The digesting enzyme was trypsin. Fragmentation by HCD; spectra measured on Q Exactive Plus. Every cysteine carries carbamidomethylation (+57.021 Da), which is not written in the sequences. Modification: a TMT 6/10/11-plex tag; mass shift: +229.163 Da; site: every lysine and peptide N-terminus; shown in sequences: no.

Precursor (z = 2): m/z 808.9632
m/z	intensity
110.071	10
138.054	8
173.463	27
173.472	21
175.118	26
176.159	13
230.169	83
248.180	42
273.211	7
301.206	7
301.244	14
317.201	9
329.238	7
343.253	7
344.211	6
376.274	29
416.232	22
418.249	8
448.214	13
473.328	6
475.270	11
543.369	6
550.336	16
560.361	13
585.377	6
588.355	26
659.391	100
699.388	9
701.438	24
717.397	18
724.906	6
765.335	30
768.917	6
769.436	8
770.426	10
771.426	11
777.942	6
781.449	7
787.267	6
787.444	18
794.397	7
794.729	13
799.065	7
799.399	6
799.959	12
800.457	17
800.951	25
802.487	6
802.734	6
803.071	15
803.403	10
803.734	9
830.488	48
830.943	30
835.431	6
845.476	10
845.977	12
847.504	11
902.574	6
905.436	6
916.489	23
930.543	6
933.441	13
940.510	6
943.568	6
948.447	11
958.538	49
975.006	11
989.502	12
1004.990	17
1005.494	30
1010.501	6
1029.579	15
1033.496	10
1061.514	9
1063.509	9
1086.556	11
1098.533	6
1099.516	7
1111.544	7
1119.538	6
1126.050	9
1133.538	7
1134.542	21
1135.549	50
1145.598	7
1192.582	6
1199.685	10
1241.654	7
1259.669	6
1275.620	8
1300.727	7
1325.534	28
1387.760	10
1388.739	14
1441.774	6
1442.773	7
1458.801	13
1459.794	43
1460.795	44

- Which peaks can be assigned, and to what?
  230.169 tag ion, 317.201 b1, 376.274 y1, 418.249 b2, 475.270 b3, 560.361 a4, 588.355 b4, 659.391 y4, 701.438 b5, 769.436 y5-H2O, 770.426 y5-NH3, 787.444 y5, 799.959 precursor-H2O^2+, 800.457 precursor-NH3^2+, 802.487 a6, 830.488 b6, 916.489 y6, 930.543 a7, 958.538 b7, 1029.579 y7, 1199.685 y9, 1241.654 b10, 1300.727 y10

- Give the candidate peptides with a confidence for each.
  STGLLEQPGEK
Confidence: 0.99
Probably mixed in: ADISTIIRPSSSSDSTESGER [z=3] - 175.118 y1, 416.232 b2, 448.214 y4, 717.397 b5, 765.335 y7, 943.568 b7, 1325.534 y13